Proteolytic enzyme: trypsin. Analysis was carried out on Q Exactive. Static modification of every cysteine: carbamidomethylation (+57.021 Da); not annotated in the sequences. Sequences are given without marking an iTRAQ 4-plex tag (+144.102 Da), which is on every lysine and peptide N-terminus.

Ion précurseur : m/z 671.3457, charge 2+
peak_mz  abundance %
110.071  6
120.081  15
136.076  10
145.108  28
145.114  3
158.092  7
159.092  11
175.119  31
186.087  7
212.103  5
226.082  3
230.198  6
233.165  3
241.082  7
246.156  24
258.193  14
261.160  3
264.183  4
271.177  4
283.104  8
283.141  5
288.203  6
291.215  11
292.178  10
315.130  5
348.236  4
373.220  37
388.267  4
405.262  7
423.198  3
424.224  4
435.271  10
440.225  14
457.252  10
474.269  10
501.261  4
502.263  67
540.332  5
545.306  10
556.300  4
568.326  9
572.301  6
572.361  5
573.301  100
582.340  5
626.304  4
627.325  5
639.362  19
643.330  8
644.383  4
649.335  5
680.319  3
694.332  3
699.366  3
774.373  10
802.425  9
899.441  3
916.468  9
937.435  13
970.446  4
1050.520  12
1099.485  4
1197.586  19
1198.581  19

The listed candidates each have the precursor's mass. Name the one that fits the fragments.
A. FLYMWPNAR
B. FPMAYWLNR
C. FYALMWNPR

(A)
Matching b and y ions: 11 for A, 3 for B and 5 for C.

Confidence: 0.99
Marked peaks: y1 175.119, y2 246.156, y4 457.252, y5 643.330, y6 774.373, y7 937.435, y8 1050.520, b1 292.178, b2 405.262, b3 568.326, b4 699.366, y1-NH3 158.092, y4-NH3 440.225, y5-NH3 626.304, a1 264.183, a3 540.332, int. PNA 283.141, imm F 120.081, imm Y 136.076, imm W 159.092, tag ion 145.108